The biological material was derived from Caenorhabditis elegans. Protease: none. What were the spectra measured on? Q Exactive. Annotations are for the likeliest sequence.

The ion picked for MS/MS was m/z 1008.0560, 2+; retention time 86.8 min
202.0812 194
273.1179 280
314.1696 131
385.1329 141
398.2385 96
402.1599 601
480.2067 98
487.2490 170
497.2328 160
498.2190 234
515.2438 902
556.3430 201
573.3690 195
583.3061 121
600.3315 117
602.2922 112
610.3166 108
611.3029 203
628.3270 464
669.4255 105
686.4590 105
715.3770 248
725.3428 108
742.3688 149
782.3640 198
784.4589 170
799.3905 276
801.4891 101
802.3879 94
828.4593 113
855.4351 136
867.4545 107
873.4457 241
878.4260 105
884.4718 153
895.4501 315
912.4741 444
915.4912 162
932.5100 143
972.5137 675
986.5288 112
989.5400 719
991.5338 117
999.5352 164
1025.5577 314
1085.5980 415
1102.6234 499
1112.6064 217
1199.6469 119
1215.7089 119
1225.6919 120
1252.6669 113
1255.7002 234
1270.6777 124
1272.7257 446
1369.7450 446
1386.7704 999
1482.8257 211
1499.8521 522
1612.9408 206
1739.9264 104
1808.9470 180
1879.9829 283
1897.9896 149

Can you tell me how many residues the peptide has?
A total of 20 residues.

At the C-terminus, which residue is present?
Valine (V)

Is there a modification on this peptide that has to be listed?
Modifications to report: none.

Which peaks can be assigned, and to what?
b2+ +SN = 202.0812 | b3+ +A = 273.1179 | b4+ +E = 402.1599 | b5+ +L = 515.2438 | b6+ +I = 628.3270 | b7+ +N = 742.3688 | b8+ +G = 799.3905 | b9+ +L = 912.4741 | b10+ +I = 1025.5577 | b17+ = 1739.9264 | b19+ +SA = 1897.9896 | y6-H2O+ = 556.3430 | y7-H2O+ = 669.4255 | y8-H2O+ = 784.4589 | y9-H2O+ = 915.4912 | y10-H2O+ = 972.5137 | y10-NH3++ = 487.2490 | y11-H2O+ = 1085.5980 | y12-NH3++ = 600.3315 | y13-H2O+ = 1255.7002 | y14-H2O+ = 1369.7450 | y15-H2O+ = 1482.8257 | b4-NH3+ = 385.1329 | b5-H2O+ = 497.2328 | b5-NH3+ = 498.2190 | b6-H2O+ = 610.3166 | b6-NH3+ = 611.3029 | b7-NH3+ = 725.3428 | b8-NH3+ = 782.3640 | b9-NH3+ = 895.4501 | b18-H2O+ = 1808.9470 | b19-H2O+ = 1879.9829 | precursor-NH3++ = 999.5352 | internal AEL = 314.1696 | internal LING = 398.2385

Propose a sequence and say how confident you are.
SNAELINGLIGMDLGKLSAV
Estimated confidence: 0.90
Not ruled out: none